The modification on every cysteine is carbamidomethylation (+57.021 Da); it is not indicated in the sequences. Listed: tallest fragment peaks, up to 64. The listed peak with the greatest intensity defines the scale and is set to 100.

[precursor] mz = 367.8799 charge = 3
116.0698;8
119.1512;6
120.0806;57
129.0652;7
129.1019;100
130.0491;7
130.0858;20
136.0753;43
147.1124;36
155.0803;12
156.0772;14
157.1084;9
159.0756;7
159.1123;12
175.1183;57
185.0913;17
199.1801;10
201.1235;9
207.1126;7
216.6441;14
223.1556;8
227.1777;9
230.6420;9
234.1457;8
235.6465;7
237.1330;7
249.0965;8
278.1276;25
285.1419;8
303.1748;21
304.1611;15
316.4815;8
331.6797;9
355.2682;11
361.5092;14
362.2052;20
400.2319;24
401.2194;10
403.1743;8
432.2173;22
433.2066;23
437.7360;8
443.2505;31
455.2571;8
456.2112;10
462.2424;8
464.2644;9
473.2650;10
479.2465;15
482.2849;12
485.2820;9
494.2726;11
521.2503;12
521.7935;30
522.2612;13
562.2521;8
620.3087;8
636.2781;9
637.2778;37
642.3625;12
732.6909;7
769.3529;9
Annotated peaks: 175.1183: y1 +R | 303.1748: y2 +Q | 432.2173: y3 +E | 642.3625: y5 +PL | 473.2650: y7++ +RF | 157.1084: b2++ +RR | 230.6420: b3++ +F | 400.2319: b6++ +PLE | 464.2644: b7++ +Q | 443.2505: b3-NH3 | 455.2571: b7-H2O++ | 362.2052: parent-NH3+++ | 120.0806: immonium F
Match: RRFPLEQR (0.99)
Modified residues: none
Explained intensity: 29%
Bonds covered: 6 of 7

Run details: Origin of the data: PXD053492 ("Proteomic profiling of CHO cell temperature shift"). The biological source of the sample is Cricetulus griseus. Conditions of this sample: strain: CHO-K1 (monoclonal antibody producing); material: cells; medium: SFM-II; treatment: 37 °C (no shift). The enzyme used for digestion was trypsin. The mass spectrometer used was Orbitrap Eclipse, with HCD as the fragmentation method.